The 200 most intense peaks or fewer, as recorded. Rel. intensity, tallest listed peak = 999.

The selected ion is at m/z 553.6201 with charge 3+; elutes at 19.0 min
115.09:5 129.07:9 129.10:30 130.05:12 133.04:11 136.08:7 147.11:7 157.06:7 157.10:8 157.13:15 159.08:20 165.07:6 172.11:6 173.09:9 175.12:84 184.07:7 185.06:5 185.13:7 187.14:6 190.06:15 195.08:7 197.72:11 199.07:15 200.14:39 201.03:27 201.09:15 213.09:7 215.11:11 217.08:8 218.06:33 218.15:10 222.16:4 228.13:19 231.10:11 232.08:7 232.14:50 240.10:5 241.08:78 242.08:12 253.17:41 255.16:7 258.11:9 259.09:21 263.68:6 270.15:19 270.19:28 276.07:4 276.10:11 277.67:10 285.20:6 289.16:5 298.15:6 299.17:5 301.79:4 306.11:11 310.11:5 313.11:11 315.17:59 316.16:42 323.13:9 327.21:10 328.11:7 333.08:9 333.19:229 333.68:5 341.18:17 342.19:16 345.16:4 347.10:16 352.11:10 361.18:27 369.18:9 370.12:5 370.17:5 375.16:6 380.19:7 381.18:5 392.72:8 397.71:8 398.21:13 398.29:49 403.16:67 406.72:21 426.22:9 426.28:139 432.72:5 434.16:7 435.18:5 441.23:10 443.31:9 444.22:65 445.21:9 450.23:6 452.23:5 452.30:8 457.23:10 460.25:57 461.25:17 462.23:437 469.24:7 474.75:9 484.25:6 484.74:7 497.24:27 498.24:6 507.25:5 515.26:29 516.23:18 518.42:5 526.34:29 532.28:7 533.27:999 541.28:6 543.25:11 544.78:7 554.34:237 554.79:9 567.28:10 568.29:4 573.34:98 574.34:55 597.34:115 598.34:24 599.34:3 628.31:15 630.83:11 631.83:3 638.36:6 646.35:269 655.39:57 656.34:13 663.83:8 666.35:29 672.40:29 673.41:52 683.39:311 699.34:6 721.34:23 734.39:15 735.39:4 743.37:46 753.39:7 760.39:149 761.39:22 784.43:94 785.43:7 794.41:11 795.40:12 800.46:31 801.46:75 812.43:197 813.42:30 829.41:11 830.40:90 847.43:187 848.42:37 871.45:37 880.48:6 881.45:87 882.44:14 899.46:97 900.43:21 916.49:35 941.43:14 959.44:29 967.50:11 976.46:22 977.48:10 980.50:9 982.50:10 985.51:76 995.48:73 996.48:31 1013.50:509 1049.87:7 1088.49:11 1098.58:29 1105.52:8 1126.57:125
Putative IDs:
1. IRGVQEESNLAETGR (confidence 0.99)
Elemental formula: C67H115N23O26
Calculated monoisotopic mass: 1657.8384 Da
Backbone bonds with an ion: 13 of 14
Protein: ATP synthase subunit alpha (SMACR_05959, A0A8S8ZW40)
Residues: 57-71
Taxon: Sordaria macrospora
Peak annotations: 129.10 -> int(GV-CO); 157.10 -> int(GV); 157.13 -> int(LA-CO); 159.08 -> int(TG); 173.09 -> int(AE-CO); 175.12 -> y1+; 185.13 -> int(LA); 199.07 -> int(ES-H2O); 200.14 -> int(VQ-CO); 201.09 -> int(AE); 213.09 -> int(ET-H2O); 215.11 -> y2-NH3+; 217.08 -> int(ES); 228.13 -> int(VQ); 231.10 -> int(ET); 232.14 -> y2+; 240.10 -> int(QE-H2O); 241.08 -> int(EE-H2O); 253.17 -> b2-NH3+; 258.11 -> int(QE); 259.09 -> int(EE); 270.19 -> b2+; 277.67 -> b5++; 299.17 -> int(NLA); 315.17 -> y6-NH3++; 316.16 -> y3-NH3+; 327.21 -> b3+; 333.19 -> y3+; 333.68 -> b6-NH3++; 342.19 -> b6++; 397.71 -> b7-H2O++; 398.21 -> b7-NH3++; 398.29 -> a4+; 406.72 -> b7++; 426.28 -> b4+; 444.22 -> y4-H2O+; 445.21 -> y4-NH3+; 450.23 -> b8++; 462.23 -> y4+; 507.25 -> b9++; 515.26 -> y5-H2O+; 533.27 -> y5+; 646.35 -> y6+; 655.39 -> a6+; 663.83 -> b12++; 666.35 -> b6-NH3+; 683.39 -> b6+; 743.37 -> y7-NH3+; 760.39 -> y7+; 784.43 -> a7+; 794.41 -> b7-H2O+; 795.40 -> b7-NH3+; 812.43 -> b7+; 830.40 -> y8-NH3+; 847.43 -> y8+; 881.45 -> b8-H2O+; 899.46 -> b8+; 959.44 -> y9-NH3+; 976.46 -> y9+; 985.51 -> a9+; 995.48 -> b9-H2O+; 996.48 -> b9-H2O+ iso1; 1013.50 -> b9+; 1088.49 -> y10-NH3+; 1098.58 -> a10+; 1105.52 -> y10+; 1126.57 -> b10+

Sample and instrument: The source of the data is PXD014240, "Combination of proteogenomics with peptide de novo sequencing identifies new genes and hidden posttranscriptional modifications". The sample was sourced from Sordaria macrospora. Sample details: strain: R19027 (wild type); genotype: wild type; genome: PRJNA391581; material: mycelium; time: 7 days; medium: BMM liquid medium; method: trypsin digestion, pH 8. Protease for the digest: trypsin.